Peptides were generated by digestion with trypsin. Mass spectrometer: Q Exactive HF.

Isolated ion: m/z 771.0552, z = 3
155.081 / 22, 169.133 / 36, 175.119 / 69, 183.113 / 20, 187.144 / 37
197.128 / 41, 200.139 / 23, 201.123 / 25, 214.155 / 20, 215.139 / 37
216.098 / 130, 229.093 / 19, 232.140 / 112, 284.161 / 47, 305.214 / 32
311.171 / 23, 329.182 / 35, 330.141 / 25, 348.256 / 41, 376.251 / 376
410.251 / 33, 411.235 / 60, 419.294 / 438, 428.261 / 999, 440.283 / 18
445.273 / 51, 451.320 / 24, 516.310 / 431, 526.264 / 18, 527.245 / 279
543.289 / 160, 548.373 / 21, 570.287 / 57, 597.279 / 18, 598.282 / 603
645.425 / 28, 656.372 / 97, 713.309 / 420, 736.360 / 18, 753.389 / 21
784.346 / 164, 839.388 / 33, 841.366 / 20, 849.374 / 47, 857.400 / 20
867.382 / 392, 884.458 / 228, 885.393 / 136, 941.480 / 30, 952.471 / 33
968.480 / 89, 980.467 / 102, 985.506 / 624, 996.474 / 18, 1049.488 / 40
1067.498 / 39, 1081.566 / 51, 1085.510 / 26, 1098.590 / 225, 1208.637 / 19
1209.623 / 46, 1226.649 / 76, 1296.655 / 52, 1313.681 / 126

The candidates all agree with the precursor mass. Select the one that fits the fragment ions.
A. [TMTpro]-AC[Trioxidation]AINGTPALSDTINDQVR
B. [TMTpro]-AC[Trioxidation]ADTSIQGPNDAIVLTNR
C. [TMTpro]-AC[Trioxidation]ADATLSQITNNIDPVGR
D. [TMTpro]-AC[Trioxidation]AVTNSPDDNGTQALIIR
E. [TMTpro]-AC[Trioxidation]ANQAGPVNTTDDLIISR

C, sequence [TMTpro]-AC[Trioxidation]ADATLSQITNNIDPVGR.

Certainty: probable, 90%
Marked peaks: 175.12 y1, 232.14 y2, 428.26 y4, 543.29 y5, 656.37 y6, 884.46 y8, 985.51 y9, 1098.59 y10, 1226.65 y11, 1313.68 y12, 376.25 b1, 527.25 b2, 598.28 b3, 713.31 b4, 784.35 b5, 885.39 b6, 1085.51 b8, 410.25 y4-H2O, 411.24 y4-NH3, 526.26 y5-NH3, 753.39 y7-NH3, 968.48 y9-NH3, 1081.57 y10-NH3, 1208.64 y11-H2O, 1209.62 y11-NH3, 1296.66 y12-NH3, 867.38 b6-H2O, 980.47 b7-H2O, 1067.50 b8-H2O, 348.26 a1, 570.29 a3, 857.40 a6, 169.13 int. PV-CO, 183.11 int. LS-H2O, 187.14 int. TL-CO, 197.13 int. PV, 201.12 int. LS, 215.14 int. TL, 216.10 int. SQ, 229.09 int. NN, 311.17 int. LSQ-H2O, 329.18 int. LSQ, 330.14 int. TNN, 305.21 cleaved tag